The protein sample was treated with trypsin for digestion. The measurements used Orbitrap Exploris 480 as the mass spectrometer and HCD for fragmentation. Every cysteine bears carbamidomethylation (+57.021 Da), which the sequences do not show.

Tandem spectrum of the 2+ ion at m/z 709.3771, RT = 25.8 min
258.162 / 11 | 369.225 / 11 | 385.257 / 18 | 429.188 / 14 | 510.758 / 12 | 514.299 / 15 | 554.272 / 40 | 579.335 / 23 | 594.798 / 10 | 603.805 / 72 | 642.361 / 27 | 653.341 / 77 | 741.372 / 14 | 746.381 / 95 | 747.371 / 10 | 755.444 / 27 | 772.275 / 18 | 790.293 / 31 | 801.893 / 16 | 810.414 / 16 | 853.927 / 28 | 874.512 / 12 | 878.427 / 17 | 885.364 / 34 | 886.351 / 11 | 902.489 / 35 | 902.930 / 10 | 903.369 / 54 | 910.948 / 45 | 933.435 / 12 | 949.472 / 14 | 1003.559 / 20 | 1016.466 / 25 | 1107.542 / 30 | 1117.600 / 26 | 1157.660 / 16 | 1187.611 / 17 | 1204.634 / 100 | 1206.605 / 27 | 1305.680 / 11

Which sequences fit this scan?
NVSNTFLQEPLR - near certain, 99%

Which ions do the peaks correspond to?
385.257 (y3) | 514.299 (y4) | 642.361 (y5) | 755.444 (y6) | 1003.559 (y8) | 1016.466 (b9-17) | 1117.600 (y9) | 1187.611 (y10-17) | 1204.634 (y10)